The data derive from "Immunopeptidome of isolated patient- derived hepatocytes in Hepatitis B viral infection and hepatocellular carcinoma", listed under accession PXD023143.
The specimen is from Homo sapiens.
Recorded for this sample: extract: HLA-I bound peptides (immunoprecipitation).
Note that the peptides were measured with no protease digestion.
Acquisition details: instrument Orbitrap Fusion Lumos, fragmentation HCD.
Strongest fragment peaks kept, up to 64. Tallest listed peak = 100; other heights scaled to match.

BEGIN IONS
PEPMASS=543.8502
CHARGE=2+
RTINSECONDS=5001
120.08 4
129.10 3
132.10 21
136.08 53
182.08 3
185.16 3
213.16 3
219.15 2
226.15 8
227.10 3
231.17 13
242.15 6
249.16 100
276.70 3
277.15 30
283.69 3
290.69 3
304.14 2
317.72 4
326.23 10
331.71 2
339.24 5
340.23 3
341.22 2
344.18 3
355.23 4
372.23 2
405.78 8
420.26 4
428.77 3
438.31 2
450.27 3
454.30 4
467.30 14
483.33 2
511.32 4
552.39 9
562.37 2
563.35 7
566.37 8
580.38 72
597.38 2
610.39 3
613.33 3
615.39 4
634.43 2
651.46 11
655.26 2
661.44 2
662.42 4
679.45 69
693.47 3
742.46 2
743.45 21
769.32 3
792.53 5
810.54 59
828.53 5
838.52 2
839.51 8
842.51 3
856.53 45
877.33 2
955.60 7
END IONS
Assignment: YLPKIQLVI (very strong, 99%)
Mods: none
Formula: C54H91N11O12
Explained intensity: 80%
Bond coverage: 5 of 8
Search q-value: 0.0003
Organism: Homo sapiens
Residues whose order the peaks leave open: Y1-L2, P3-I5
Ion assignments:
| m/z | ion |
|---|---|
| 132.10 | y1 |
| 136.08 | Imm-Y |
| 213.16 | y2-H2O |
| 226.15 | int(PK) |
| 231.17 | y2 |
| 242.15 | int(IQ) |
| 249.16 | a2 |
| 277.15 | b2 |
| 339.24 | int(LPK) |
| 341.22 | int(QLV) |
| 355.23 | int(IQL) |
| 372.23 | b6²⁺ |
| 405.78 | y7²⁺ |
| 428.77 | b7²⁺ |
| 454.30 | y4-H2O |
| 467.30 | int(PKIQ) |
| 483.33 | int(KIQL) |
| 580.38 | int(PKIQL) |
| 597.38 | b5-H2O |
| 615.39 | b5 |
| 679.45 | int(PKIQLV) |
| 743.45 | b6 |
| 810.54 | y7 |
| 828.53 | a7 |
| 838.52 | b7-H2O |
| 856.53 | b7 |
| 955.60 | b8 |